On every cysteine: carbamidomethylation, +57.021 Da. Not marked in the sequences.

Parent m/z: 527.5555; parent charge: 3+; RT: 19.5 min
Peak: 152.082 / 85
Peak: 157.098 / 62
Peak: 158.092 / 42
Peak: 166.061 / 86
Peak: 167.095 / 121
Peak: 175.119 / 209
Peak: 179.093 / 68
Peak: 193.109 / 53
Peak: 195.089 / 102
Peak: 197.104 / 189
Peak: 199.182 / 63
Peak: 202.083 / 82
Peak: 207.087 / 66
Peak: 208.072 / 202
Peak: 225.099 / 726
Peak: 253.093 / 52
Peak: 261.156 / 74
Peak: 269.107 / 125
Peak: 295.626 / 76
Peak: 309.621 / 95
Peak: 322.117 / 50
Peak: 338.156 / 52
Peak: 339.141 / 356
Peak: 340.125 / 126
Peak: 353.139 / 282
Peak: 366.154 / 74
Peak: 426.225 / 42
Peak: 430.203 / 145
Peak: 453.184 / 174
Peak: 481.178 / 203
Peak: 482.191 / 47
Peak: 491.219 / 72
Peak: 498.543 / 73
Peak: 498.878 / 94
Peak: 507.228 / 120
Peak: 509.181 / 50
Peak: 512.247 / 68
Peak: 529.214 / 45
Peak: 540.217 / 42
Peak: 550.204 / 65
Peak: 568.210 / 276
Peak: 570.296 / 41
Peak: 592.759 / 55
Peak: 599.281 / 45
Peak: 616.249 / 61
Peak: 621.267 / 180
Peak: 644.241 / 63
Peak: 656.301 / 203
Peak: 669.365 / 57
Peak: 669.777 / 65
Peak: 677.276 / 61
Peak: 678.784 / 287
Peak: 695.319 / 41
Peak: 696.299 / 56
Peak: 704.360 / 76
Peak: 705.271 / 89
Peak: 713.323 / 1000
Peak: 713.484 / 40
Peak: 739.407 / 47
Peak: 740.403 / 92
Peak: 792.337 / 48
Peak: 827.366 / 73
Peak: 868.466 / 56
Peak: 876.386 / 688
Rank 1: SHDGGGGHYGGSYSSR
Posterior probability: 99%
Modified residues: none; Formula: C64H89N23O25; Calculated mass: 1579.6400 Da; Precursor mass error: +3.0 ppm; Share of listed intensity explained: 65%; Cleavages seen: 11 of 15; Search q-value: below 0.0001; Source protein: Zinc finger protein on ecdysone puffs (A0A8R2APL5); Location: 113-128; Organism: Bombyx mori; Measured neutral mass: 1579.645 Da; Stretches of unproven order: Y13-S15
Fragment matches: y1-NH3 158.092, internal-GH-CO 167.095, y1 175.119, internal-GH 195.089, a2 197.104, internal-GGS 202.083, b2-H2O 207.087, b2 225.099, internal-HD 253.093, b3-H2O 322.117, b3 340.125, b8²⁺ 353.139, y15³⁺ 498.543, y15³⁺ isotope 498.878, y9²⁺ 507.228, y4 512.247, a7 540.217, b7-H2O 550.204, b7 568.210, y12²⁺ 592.759, y5 599.281, y13²⁺ 621.267, y6 656.301, y14-H2O²⁺ 669.777, a8 677.276, y14²⁺ 678.784, y7-NH3 696.299, b8 705.271, y7 713.323, y8 876.386

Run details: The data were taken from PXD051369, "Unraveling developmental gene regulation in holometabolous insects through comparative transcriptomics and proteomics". Organism(s): Bombyx mori. Conditions of this sample: material: whole animal; time: pupa, day 3 post-pupation; stage: pupa. Protease for the digest: trypsin. Spectra were acquired by HCD fragmentation; the instrument was Orbitrap Exploris 480.